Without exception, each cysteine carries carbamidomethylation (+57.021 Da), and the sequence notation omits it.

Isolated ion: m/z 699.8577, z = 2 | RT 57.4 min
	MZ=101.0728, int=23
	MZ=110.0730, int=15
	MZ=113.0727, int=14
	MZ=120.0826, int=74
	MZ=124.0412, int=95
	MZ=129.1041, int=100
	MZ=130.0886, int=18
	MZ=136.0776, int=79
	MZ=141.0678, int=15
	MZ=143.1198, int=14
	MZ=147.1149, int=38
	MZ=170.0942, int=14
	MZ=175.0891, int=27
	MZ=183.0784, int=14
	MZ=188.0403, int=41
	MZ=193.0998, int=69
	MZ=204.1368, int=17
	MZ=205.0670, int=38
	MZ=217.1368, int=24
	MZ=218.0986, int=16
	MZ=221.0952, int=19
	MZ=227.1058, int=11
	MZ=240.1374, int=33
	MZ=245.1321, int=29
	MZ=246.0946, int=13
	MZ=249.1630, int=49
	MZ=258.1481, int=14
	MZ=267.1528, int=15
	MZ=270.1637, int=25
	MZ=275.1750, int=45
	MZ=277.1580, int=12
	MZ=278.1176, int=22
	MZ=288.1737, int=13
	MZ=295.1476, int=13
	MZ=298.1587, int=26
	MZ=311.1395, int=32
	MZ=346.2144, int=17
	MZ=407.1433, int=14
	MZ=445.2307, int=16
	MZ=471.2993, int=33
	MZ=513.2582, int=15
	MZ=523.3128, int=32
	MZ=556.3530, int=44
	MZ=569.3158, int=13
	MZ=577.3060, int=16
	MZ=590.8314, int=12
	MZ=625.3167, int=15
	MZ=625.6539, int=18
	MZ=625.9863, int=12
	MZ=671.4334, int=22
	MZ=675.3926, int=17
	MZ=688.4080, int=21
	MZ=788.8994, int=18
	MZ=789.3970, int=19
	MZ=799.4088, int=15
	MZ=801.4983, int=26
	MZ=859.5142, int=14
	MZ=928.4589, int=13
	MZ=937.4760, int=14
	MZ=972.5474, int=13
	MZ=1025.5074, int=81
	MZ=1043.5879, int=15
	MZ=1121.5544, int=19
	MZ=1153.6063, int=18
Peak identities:
- 129.1041: y(1)-H2O+
- 120.0826: imm(F)
- 275.1750: y(2)+
- 147.1149: y(1)+
- 471.2993: y(4)+
- 101.0728: imm(Q)
- 130.0886: y(1)-NH3+
- 675.3926: y(6)+
- 218.0986: a(2)+
- 258.1481: y(2)-NH3+
- 859.5142: y(8)+
- 246.0946: b(2)+
Suggested sequence: NMFM[+15.9949]ALGFPVQK (99%)
Modified residues: oxidation on M4
Formula: C64H99N15O16S2
Precursor error: +12.3 ppm
Matched intensity: 24%
Protein match: Pseudouridine synthase (RAK27_17460, A0AAW9KBC3)
Location: 192-203
Organism: Carnobacterium maltaromaticum
Observed mass: 1397.701 Da
Stretches of unproven order: N1-M2, F3-M4, A5-L6, G7-F8, P9-V10

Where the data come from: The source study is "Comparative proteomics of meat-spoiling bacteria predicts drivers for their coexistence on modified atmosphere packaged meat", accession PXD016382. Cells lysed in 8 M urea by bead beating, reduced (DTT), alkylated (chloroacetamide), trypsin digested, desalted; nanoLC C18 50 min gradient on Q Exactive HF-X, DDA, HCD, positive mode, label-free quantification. Conditions of this sample: material: bacterial cells; medium: meat simulation medium; time: exponential growth phase. Peptides were generated by digestion with trypsin. Setup: Q Exactive HF-X, HCD.